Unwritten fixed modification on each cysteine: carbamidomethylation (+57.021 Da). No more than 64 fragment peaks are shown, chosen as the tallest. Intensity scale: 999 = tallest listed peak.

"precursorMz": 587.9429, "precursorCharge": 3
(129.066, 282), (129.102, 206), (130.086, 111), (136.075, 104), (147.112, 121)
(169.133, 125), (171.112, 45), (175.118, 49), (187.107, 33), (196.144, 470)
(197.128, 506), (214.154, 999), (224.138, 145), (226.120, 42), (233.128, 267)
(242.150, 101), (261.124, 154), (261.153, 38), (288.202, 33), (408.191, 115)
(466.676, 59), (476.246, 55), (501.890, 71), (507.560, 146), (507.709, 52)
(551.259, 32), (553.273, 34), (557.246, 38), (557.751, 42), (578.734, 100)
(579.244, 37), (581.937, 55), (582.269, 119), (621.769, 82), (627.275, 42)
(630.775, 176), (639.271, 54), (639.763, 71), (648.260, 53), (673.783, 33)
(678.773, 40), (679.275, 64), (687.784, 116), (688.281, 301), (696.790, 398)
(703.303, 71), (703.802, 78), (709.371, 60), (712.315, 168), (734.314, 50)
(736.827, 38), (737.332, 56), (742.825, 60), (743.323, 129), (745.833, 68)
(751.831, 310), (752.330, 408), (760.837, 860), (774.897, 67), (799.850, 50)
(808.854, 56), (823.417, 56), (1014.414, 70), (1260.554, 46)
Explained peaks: 214.154 (a(2)) | 760.837 (y(15)^2+) | 752.330 (y(15)-NH3^2+) | 751.831 (y(15)-H2O^2+) | 129.066 (int(AG)) | 233.128 (int(PY-CO)) | 129.102 (y(1)-H2O) | 630.775 (y(13)^2+) | 712.315 (y(14)^2+) | 261.124 (int(PY)) | 507.560 (y(15)^3+) | 224.138 (b(2)-H2O) | 147.112 (y(1)) | 582.269 (p-NH3^3+) | 408.191 (int(PYF)) | 130.086 (y(1)-NH3) | 136.075 (imm Y) | 242.150 (b(2)) | 621.769 (y(13)-H2O^2+) | 703.802 (y(14)-NH3^2+) | 703.303 (y(14)-H2O^2+) | 1014.414 (y(11)) | 808.854 (y(16)-NH3^2+) | 476.246 (y(5)) | 581.937 (p-H2O^3+) | 507.709 (y(11)^2+) | 1260.554 (y(13)) | 557.751 (y(12)^2+ isotope) | 557.246 (y(12)^2+) | 261.153 (y(2))
Matches:
  QIPYFVGGSADLAGSNK with a calcium ion in place of two protons (+37.947 Da) (unlocalised), probability 0.90
Species: Bacillus atrophaeus; Neutral mass: 1760.807 Da

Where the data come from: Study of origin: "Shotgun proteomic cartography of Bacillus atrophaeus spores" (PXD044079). Source species: Bacillus atrophaeus ATCC 9372. The sample: strain: ATCC 9372; material: spores; extract: SDS-PAGE single band, trypsin digest. Peptides were produced with trypsin as the protease. Run on Q Exactive HF.